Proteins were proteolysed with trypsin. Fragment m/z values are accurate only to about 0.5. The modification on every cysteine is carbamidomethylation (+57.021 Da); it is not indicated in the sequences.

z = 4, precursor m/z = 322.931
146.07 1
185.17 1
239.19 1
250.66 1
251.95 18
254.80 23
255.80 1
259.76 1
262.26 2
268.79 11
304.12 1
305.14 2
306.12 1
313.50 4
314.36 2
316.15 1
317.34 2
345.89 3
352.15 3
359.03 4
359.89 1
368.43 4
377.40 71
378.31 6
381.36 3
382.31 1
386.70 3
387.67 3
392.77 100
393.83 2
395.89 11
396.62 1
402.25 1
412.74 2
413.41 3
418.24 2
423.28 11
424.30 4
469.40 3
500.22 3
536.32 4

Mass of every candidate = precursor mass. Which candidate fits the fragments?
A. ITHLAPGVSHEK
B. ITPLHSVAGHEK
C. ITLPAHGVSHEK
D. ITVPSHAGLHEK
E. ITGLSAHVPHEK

Option A. Counting the matched b and y ions gives 16 for A, 4 for B, 8 for C, 7 for D and 6 for E.

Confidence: 99%
Peak annotations:
- 500.22: y4+
- 377.40: y7++
- 251.95: y7+++
- 469.40: y9++
- 392.77: y11+++
- 352.15: b3+
- 536.32: b5+
- 268.79: b5++
- 345.89: b7++